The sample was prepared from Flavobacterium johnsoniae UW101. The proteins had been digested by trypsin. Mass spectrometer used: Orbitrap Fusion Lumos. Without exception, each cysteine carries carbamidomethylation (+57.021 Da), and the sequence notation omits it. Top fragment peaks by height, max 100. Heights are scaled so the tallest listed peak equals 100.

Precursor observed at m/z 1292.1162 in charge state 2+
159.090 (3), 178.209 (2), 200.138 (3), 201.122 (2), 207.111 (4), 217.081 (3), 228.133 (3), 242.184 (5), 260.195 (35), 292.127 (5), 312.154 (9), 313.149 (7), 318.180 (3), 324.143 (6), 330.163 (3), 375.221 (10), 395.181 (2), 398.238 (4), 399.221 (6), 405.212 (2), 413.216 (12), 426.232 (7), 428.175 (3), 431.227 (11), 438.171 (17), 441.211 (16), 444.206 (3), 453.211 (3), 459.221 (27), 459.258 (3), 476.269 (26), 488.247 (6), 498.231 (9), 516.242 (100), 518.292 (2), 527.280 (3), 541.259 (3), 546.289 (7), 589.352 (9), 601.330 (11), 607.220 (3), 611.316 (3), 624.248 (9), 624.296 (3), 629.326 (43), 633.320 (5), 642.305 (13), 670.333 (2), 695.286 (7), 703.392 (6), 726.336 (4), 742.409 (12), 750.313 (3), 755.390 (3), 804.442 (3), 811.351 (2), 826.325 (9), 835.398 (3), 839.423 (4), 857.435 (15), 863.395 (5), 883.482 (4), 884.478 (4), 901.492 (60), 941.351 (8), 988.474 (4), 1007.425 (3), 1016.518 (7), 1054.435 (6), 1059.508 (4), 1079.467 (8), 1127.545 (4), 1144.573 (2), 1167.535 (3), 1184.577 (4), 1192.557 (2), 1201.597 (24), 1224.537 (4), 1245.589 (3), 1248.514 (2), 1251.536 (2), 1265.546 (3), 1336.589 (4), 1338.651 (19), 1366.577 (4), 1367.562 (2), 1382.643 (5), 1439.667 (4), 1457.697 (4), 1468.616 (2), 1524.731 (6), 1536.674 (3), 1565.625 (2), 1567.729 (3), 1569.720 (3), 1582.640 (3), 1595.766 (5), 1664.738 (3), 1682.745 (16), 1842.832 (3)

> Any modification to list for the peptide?
Yes. On the peptide: cyclisation to pyroglutamate on the N-terminus.

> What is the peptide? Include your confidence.
(-17.03)-QLSFGLLDMAWHGQDPTNITDLK - probable

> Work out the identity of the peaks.
159.090 = imm(W), 200.138 = internal NI-CO, 201.122 = internal LS, 207.111 = b2-H2O, 217.081 = internal TD, 228.133 = internal NI, 242.184 = y2-H2O, 260.195 = y2, 292.127 = internal SFG, 312.154 = b3, 313.149 = internal PTN, 318.180 = internal FGL, 324.143 = internal WH, 330.163 = internal ITD, 375.221 = y3, 395.181 = internal AWH, 399.221 = internal GLLD, 405.212 = internal LSFG, 426.232 = internal PTNI, 428.175 = internal DPTN, 431.227 = a4, 438.171 = internal HGQD, 441.211 = b4-H2O, 444.206 = internal NITD, 459.221 = b4, 476.269 = y4, 488.247 = a5, 498.231 = b5-H2O, 516.242 = b5, 527.280 = internal PTNIT, 589.352 = y5, 601.330 = a6, 611.316 = b6-H2O, 629.326 = b6, 642.305 = internal PTNITD, 703.392 = y6, 742.409 = b7, 804.442 = y7, 839.423 = b8-H2O, 857.435 = b8, 883.482 = y8-H2O, 884.478 = y8-H2O isotope, 901.492 = y8, 988.474 = b9, 1016.518 = y9, 1059.508 = b10, 1127.545 = y10-NH3, 1144.573 = y10, 1184.577 = y11-NH3, 1201.597 = y11, 1245.589 = b11, 1338.651 = y12, 1382.643 = b12, 1439.667 = b13, 1524.731 = y13, 1567.729 = b14, 1595.766 = y14, 1664.738 = b15-H2O, 1682.745 = b15

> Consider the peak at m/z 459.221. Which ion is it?
The ion at m/z 459.221 is b4, corresponding to the first 4 residues (QLSF), charge 1+.